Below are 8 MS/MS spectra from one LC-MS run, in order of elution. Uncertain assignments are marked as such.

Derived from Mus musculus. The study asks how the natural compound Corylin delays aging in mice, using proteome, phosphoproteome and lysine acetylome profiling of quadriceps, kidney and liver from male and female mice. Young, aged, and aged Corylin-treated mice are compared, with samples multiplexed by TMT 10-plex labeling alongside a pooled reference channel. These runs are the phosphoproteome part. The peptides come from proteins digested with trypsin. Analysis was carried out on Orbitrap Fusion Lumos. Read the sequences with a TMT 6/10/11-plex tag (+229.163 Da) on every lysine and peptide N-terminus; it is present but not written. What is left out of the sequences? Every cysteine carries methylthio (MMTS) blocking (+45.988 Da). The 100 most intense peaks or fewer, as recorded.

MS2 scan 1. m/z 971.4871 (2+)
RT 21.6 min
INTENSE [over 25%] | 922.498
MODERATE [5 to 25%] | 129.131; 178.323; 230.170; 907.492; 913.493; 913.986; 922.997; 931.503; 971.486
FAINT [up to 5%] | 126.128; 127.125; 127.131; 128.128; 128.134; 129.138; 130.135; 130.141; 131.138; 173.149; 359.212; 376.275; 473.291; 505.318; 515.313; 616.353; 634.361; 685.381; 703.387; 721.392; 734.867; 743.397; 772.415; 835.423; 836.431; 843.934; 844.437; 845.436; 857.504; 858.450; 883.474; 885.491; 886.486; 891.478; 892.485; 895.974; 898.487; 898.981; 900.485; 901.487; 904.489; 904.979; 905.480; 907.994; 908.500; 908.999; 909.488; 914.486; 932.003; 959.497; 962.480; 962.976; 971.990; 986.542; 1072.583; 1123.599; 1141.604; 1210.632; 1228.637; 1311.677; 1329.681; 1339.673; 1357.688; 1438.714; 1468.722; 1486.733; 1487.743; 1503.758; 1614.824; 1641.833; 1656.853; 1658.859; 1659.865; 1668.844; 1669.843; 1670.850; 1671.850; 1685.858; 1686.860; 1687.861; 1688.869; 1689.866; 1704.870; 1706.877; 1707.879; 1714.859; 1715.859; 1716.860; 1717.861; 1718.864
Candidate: ERTSS[+79.9663]LTHSEEK, probability 0.85; alternatively ERTS[+79.9663]SLTHSEEK, probability 0.10; alternatively ERT[+79.9663]SSLTHSEEK, probability 0.05
Monoisotopic mass: 1940.9610 Da | Protein match: Ran-binding protein 3 (Ranbp3, Q9CT10) | Precursor neutral mass: 1940.960 Da
Ions assigned for the leading candidate: reporter (126.128), reporter (127.125), reporter (127.131), reporter (128.128), reporter (128.134), reporter (129.131), reporter (129.138), reporter (130.135), reporter (130.141), reporter (131.138), tag ion (230.170), b1 (359.212), y1 (376.275), y2 (505.318), b2 (515.313), y3-H2O (616.353), y3 (634.361), b4-H2O (685.381), b4 (703.387), y4 (721.392), b11-H3PO4++ (734.867), y11-H3PO4++ (743.397), b5-H3PO4 (772.415), y5 (858.450), b6-H3PO4 (885.491), parent-H3PO4++ (922.498), parent-H3PO4++ isotope (922.997), y6 (959.497), parent-H2O++ (962.480), parent-H2O++ isotope (962.976), parent++ (971.486), parent++ isotope (971.990), b7-H3PO4 (986.542), y7 (1072.583), b8-H3PO4 (1123.599), y8-H3PO4 (1141.604), b9-H3PO4 (1210.632), y9-H3PO4 (1228.637), y10-H3PO4 (1329.681), b10-H3PO4 (1339.673), b11-H3PO4 (1468.722)

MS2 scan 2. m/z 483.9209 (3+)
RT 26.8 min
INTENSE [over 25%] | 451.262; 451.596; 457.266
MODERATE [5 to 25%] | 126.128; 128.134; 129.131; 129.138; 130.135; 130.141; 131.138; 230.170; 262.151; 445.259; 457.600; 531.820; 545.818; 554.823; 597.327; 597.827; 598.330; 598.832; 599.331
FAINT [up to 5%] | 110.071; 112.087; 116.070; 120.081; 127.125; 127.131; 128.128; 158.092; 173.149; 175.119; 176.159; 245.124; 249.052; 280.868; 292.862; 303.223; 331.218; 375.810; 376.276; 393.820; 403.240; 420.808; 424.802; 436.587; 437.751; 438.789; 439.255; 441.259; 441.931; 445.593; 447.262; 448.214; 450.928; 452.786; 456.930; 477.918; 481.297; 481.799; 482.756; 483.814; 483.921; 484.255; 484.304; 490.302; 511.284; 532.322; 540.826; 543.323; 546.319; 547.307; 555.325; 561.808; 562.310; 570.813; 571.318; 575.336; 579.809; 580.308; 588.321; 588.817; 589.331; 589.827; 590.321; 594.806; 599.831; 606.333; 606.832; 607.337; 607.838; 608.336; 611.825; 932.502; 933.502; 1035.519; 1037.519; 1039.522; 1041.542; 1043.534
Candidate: TFS[+79.9663]KGESR, probability 0.99
Monoisotopic mass: 1448.7430 Da | Protein match: SAM and SH3 domain-containing protein 1 (Sash1, P59808) | Precursor neutral mass: 1448.741 Da
Ions assigned: imm(R-NH3) (112.087), imm(F) (120.081), reporter (126.128), reporter (127.125), reporter (127.131), reporter (128.128), reporter (128.134), reporter (129.131), reporter (129.138), reporter (130.135), reporter (130.141), reporter (131.138), y1-NH3 (158.092), y1 (175.119), tag ion (230.170), y2-NH3 (245.124), y2 (262.151), a1 (303.223), b1 (331.218), y5++ (403.240), y6-H3PO4++ (437.751), y4 (448.214), parent-H3PO4+++ (451.262), parent-H3PO4+++ isotope (451.596), b4-H3PO4++ (452.786), parent-H2O+++ (477.918), b5-H3PO4++ (481.297), b5-H3PO4++ isotope (481.799), parent+++ (483.921), parent+++ isotope (484.255), y7-H3PO4++ (511.284), b6-H3PO4++ (545.818), b6-H3PO4++ isotope (546.319), b3-H3PO4 (547.307), b7-H3PO4++ (589.331), b7-H3PO4++ isotope (589.827), b6++ (594.806), b5-H2O (1041.542)

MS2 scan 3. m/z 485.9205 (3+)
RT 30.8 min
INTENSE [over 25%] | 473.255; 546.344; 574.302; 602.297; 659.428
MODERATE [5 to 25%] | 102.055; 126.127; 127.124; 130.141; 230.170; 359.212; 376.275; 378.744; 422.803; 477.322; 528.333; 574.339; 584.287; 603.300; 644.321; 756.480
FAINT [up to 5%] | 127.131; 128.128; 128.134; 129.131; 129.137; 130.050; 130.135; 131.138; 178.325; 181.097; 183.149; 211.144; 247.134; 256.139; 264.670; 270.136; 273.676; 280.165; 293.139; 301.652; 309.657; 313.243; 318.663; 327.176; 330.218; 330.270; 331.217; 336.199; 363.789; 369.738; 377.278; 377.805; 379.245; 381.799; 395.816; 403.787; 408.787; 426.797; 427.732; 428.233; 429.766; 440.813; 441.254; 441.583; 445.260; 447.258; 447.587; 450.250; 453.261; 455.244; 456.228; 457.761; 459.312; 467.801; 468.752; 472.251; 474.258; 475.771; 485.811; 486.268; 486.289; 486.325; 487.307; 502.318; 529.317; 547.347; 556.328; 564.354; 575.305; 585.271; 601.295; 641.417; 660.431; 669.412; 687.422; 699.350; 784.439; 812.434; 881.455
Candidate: ENEPLS[+79.9663]TK, probability 0.98
Monoisotopic mass: 1454.7424 Da | Protein match: Titin (Ttn, A2ASS6) | Precursor neutral mass: 1454.740 Da
Ions assigned: imm(E) (102.055), reporter (126.127), reporter (127.124), reporter (127.131), reporter (128.128), reporter (128.134), reporter (129.131), reporter (129.137), reporter (130.135), reporter (130.141), reporter (131.138), PL-CO internal (183.149), PL internal (211.144), tag ion (230.170), y3-H3PO4++ (273.676), y4-H3PO4++ (330.218), b1 (359.212), y1 (376.275), y1 isotope (377.278), y5-H3PO4++ (378.744), y5-H3PO4++ isotope (379.245), y5++ (427.732), y5++ isotope (428.233), a2 (445.260), parent-H3PO4+++ (453.261), b2-H2O (455.244), b2-NH3 (456.228), y2-H2O (459.312), b2 (473.255), b2 isotope (474.258), y2 (477.322), y3-H3PO4 (546.344), y3-H3PO4 isotope (547.347), a3 (574.302), a3 isotope (575.305), b3-H2O (584.287), b3-NH3 (585.271), b3 (602.297), b3 isotope (603.300), y3 (644.321), y4-H3PO4 (659.428), y4-H3PO4 isotope (660.431), b4 (699.350), y5-H3PO4 (756.480), a5 (784.439), b5 (812.434), b6-H3PO4 (881.455)

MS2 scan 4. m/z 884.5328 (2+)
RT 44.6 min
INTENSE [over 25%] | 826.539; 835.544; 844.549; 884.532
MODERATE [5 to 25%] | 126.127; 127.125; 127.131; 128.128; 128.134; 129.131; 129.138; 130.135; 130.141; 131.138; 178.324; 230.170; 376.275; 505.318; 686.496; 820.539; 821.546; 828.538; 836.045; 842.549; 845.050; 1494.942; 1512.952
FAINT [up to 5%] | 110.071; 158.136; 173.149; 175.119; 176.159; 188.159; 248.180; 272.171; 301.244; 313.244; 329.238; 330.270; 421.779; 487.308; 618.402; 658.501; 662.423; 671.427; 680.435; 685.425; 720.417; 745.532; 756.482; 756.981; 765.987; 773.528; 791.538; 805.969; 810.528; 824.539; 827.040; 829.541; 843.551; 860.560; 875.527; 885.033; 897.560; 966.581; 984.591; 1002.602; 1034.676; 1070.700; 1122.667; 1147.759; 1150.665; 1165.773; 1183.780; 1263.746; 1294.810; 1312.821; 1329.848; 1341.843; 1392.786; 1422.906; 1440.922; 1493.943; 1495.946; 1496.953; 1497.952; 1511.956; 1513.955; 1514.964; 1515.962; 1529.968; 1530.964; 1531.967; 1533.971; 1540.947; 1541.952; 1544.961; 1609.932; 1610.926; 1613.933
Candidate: VKSS[+79.9663]PLIEK, probability 0.99
Monoisotopic mass: 1767.0516 Da | Protein match: CapZ-interacting protein (Rcsd1, Q3UZA1) | Precursor neutral mass: 1767.051 Da
Ions assigned: reporter (126.127), reporter (127.125), reporter (127.131), reporter (128.128), reporter (128.134), reporter (129.131), reporter (129.138), reporter (130.135), reporter (130.141), reporter (131.138), tag ion (230.170), a1 (301.244), b1 (329.238), y1 (376.275), b4-H3PO4++ (421.779), y2-H2O (487.308), y2 (505.318), y3 (618.402), a2 (658.501), y8-H3PO4++ (671.427), b2 (686.496), y8++ (720.417), a3 (745.532), b3 (773.528), y5-H2O (810.528), y5 (828.538), y5 isotope (829.541), parent-H3PO4++ (835.544), parent-H3PO4++ isotope (836.045), b4-H3PO4 (842.549), b4-H3PO4 isotope (843.551), parent-H2O++ (875.527), parent++ (884.532), parent++ isotope (885.033), y6-H3PO4 (897.560), y7-H3PO4 (984.591), a6 (1122.667), b6 (1150.665), b7-H3PO4 (1165.773), b7 (1263.746), b8-H3PO4 (1294.810), y8-H3PO4 (1341.843), b8 (1392.786)

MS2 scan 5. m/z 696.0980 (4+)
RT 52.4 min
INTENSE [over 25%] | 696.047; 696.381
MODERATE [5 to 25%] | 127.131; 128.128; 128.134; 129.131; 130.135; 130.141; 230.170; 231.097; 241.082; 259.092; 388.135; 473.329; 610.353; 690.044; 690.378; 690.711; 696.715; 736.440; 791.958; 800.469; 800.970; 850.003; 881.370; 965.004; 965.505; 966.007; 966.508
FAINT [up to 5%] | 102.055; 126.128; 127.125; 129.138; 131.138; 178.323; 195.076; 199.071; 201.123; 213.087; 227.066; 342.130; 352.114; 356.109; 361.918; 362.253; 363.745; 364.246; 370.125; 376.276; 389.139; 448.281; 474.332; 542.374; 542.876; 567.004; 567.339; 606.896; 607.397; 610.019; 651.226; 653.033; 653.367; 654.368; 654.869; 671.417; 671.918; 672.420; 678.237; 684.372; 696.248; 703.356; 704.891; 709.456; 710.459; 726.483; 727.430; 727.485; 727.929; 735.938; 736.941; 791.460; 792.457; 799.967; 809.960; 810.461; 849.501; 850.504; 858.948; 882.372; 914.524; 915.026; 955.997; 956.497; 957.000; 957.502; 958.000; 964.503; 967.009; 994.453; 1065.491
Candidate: TQESCGIAPLTPSQS[+79.9663]PKPEAR, probability 0.75; alternatively TQESCGIAPLTPS[+79.9663]QSPKPEAR, probability 0.10; alternatively anything else, probability 0.15
Protein match: Heat shock 70 kDa protein 12B (Hspa12b, Q9CZJ2) | Precursor neutral mass: 2780.363 Da
Ions assigned for the leading candidate: imm(E) (102.055), reporter (126.128), reporter (127.125), reporter (127.131), reporter (128.128), reporter (128.134), reporter (129.131), reporter (129.138), reporter (130.135), reporter (130.141), reporter (131.138), tag ion (230.170), y10++ (703.356), y11-H3PO4++ (704.891), y13-H3PO4++ (809.960), y13-H3PO4++ isotope (810.461), y13++ (858.948), b6 (881.370), b6 isotope (882.372), b7 (994.453), b8 (1065.491)

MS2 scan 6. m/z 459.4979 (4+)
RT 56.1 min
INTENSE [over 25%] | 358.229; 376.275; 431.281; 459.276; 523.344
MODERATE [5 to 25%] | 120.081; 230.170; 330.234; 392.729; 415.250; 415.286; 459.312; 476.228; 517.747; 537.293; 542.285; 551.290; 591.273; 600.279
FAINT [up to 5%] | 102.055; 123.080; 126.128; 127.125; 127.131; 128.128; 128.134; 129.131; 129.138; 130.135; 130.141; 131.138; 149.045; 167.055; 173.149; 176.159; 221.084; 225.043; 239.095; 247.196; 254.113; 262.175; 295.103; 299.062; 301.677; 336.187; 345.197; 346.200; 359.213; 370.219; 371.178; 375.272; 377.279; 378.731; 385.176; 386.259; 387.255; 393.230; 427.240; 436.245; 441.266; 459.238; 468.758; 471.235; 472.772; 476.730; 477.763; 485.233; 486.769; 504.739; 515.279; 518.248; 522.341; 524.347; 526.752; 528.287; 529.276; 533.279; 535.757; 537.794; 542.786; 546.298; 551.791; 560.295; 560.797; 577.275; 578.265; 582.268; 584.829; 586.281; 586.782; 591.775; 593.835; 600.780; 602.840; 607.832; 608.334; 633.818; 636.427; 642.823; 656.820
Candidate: ESRS[+79.9663]LSTELFK, probability 0.45; alternatively ESRS[+79.9663]LSTEIFK, probability 0.45; alternatively ES[+79.9663]RSLSTELFK, probability 0.10
Precursor neutral mass: 1833.962 Da
Ions assigned for the leading candidate: imm(E) (102.055), imm(F) (120.081), reporter (126.128), reporter (127.125), reporter (127.131), reporter (128.128), reporter (128.134), reporter (129.131), reporter (129.138), reporter (130.135), reporter (130.141), reporter (131.138), tag ion (230.170), y2++ (262.175), b3++ (301.677), b4-H3PO4++ (336.187), b1 (359.213), y1 (376.275), y1 isotope (377.279), b4++ (385.176), b5-H3PO4++ (392.729), b5-H3PO4++ isotope (393.230), b6-H3PO4++ (436.245), b6-H2O++ (476.228), b6-H2O++ isotope (476.730), b6++ (485.233), b7-H3PO4++ (486.769), y2 (523.344), y2 isotope (524.347), b7-H2O++ (526.752), b7++ (535.757), b8-H3PO4++ (551.290), b8-H3PO4++ isotope (551.791), b8-H2O++ (591.273), b8-H2O++ isotope (591.775), b8++ (600.279), b8++ isotope (600.780), b9-H3PO4++ (607.832), b9-H3PO4++ isotope (608.334), y3 (636.427), b9++ (656.820)

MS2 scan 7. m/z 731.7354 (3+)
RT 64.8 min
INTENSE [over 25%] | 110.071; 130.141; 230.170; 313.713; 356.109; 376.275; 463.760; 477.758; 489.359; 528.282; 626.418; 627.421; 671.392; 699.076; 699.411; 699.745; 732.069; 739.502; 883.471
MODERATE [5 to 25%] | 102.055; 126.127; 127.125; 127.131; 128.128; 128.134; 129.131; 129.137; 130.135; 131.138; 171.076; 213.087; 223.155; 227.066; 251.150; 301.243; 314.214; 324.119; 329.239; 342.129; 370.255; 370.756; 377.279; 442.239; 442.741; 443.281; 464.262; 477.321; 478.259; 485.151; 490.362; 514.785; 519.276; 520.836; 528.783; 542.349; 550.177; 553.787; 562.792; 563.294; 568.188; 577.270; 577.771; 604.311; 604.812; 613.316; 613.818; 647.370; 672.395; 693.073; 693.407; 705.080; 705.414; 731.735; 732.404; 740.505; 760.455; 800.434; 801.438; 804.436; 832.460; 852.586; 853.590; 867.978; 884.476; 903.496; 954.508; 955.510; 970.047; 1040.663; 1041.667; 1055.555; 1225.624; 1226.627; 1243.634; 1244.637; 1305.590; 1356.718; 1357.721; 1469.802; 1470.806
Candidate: VNVEET[+79.9663]ATSTILHIK, probability 0.99
Monoisotopic mass: 2192.1859 Da | Protein match: Titin (Ttn, A2ASS6) | Precursor neutral mass: 2192.184 Da
Ions assigned: imm(E) (102.055), imm(H) (110.071), reporter (126.127), reporter (127.125), reporter (127.131), reporter (128.128), reporter (128.134), reporter (129.131), reporter (129.137), reporter (130.135), reporter (130.141), reporter (131.138), LH-CO internal (223.155), tag ion (230.170), LH internal (251.150), a1 (301.243), y3++ (313.713), y3++ isotope (314.214), b1 (329.239), y4++ (370.255), y4++ isotope (370.756), y1 (376.275), y1 isotope (377.279), b2 (443.281), y6++ (477.321), y2 (489.359), y2 isotope (490.362), y7++ (520.836), b3 (542.349), y3 (626.418), y3 isotope (627.421), b4 (671.392), b4 isotope (672.395), parent-H3PO4+++ (699.076), parent+++ (731.735), y4 (739.502), y4 isotope (740.505), b5 (800.434), b5 isotope (801.438), y5 (852.586), y5 isotope (853.590), b6-H3PO4 (883.471), b6-H3PO4 isotope (884.476), b7-H3PO4 (954.508), b7-H3PO4 isotope (955.510), y7 (1040.663), y7 isotope (1041.667), b8-H3PO4 (1055.555), b10-H3PO4 (1243.634), b10-H3PO4 isotope (1244.637), b11-H3PO4 (1356.718), b11-H3PO4 isotope (1357.721), b12-H3PO4 (1469.802), b12-H3PO4 isotope (1470.806)

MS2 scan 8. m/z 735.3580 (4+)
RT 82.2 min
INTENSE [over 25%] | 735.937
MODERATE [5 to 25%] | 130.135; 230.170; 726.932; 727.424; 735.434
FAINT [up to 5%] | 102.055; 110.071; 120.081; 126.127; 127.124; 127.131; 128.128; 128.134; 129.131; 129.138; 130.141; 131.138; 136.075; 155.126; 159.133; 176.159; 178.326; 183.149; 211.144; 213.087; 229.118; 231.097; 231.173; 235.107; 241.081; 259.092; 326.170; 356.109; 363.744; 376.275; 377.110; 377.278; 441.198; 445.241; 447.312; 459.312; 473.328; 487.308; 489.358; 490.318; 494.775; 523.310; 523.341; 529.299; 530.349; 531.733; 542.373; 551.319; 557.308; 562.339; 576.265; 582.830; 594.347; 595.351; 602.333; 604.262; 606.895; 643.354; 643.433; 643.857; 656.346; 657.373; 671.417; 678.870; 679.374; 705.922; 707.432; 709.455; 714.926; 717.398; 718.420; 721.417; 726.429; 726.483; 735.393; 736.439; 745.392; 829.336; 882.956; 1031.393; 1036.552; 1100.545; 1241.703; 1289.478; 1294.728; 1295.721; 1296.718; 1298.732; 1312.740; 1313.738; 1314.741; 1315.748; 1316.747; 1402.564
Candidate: SLGDM[+15.9949]S[+79.9663]DEELLLPIDDYLAM[+15.9949]K, probability 0.85; alternatively anything else, probability 0.15
Monoisotopic mass: 2937.4046 Da | Protein match: Titin (Ttn, A2ASS6) | Precursor neutral mass: 2937.403 Da
Ions assigned: imm(E) (102.055), reporter (126.127), reporter (127.124), reporter (127.131), reporter (128.128), reporter (128.134), reporter (129.131), reporter (129.138), reporter (130.135), reporter (130.141), reporter (131.138), imm(Y) (136.075), tag ion (230.170), tag ion isotope (231.173), y1 (376.275), y1 isotope (377.278), a3 (459.312), b3 (487.308), y2 (523.310), y3-CH4SO (530.349), y3 (594.347), y3 isotope (595.351), b4 (602.333), y4-CH4SO (643.433), y4 (707.432), b7 (1031.393), y7-CH4SO (1036.552), y7 (1100.545), b9 (1289.478), b10 (1402.564)